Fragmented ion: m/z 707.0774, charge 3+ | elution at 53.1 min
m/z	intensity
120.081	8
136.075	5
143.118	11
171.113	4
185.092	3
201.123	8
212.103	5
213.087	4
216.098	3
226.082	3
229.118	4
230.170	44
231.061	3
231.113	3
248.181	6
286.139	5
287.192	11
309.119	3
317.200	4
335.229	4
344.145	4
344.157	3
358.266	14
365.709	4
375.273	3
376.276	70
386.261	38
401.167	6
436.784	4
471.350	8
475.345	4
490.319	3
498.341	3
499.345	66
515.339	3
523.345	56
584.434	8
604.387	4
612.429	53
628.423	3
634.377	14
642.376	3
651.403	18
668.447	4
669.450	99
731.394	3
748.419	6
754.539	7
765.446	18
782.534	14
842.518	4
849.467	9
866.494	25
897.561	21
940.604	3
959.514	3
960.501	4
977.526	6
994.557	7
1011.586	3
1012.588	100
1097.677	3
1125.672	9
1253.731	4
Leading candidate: [TMT6plex]-GVLLGIDDLQTNQFK[TMT6plex], probability 99%
Mods: a TMT 6/10/11-plex tag on the N-terminus and a TMT 6/10/11-plex tag on K15
Chemical formula: C90[13C]8H161N21[15N]2O28
Share of listed intensity explained: 89%
Backbone bonds with an ion: 14 of 14
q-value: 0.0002
Protein match: IQ motif containing GTPase activating protein 2 (Iqgap2, A0A8I6AM38)
Organism: Rattus norvegicus
Neutral mass: 2118.210 Da
Stretches of unproven order: none
Annotated peaks: 120.081: immonium F; 143.118: int LG-CO; 171.113: int LG; 201.123: int ID-CO; 216.098: int TN; 229.118: int ID; 230.170: intact tag; 231.061: int DD; 286.139: int GID; 287.192: b1; 344.145: int IDD; 344.157: int QTN; 358.266: a2; 376.276: y1; 386.261: b2; 401.167: int GIDD; 471.350: a3; 499.345: b3; 523.345: y2; 584.434: a4; 612.429: b4; 634.377: y3-NH3; 651.403: y3; 669.450: b5; 748.419: y4-NH3; 754.539: a6; 765.446: y4; 782.534: b6; 849.467: y5-NH3; 866.494: y5; 897.561: b7; 977.526: y6-NH3; 994.557: y6; 1012.588: b8; 1097.677: a9; 1125.672: b9; 1253.731: b10

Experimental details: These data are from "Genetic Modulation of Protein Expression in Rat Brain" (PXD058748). The sample under study is from Rattus norvegicus. Sample details: material: whole brain. The digesting enzyme was trypsin. Acquisition: HCD on Orbitrap Fusion.